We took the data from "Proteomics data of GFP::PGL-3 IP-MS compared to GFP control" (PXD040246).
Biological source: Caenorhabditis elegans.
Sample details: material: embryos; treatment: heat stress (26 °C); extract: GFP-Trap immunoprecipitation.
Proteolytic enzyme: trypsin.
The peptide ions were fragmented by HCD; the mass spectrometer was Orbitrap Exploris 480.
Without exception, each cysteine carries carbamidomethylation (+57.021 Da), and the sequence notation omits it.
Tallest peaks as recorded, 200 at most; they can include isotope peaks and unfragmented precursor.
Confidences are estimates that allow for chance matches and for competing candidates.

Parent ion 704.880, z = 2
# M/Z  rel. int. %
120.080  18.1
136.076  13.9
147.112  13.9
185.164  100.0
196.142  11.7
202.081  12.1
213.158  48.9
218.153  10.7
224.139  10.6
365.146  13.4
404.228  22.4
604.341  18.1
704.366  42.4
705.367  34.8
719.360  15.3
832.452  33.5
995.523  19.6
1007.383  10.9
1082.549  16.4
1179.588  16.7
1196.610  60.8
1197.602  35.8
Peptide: LVNSYLDSLWAK (confident)
Mods: none; Formula: C66H101N15O19; Explained intensity: 69%; Bond coverage: 9 of 11; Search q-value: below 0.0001; From protein: Peptidase M20 dimerisation domain-containing protein (CELE_Y71H2AM.11, Q9BL46); Organism: Caenorhabditis elegans; Neutral mass: 1407.745 Da; Stretches of unproven order: L1-V2, S8-L9
Peak assignments:
136.08: Imm-Y
147.11: y1
185.16: a2
202.08: internal NS
213.16: b2
218.15: y2
365.15: internal NSY
404.23: y3
604.34: y5
719.36: y6
832.45: y7
995.52: y8
1082.55: y9
1196.61: y10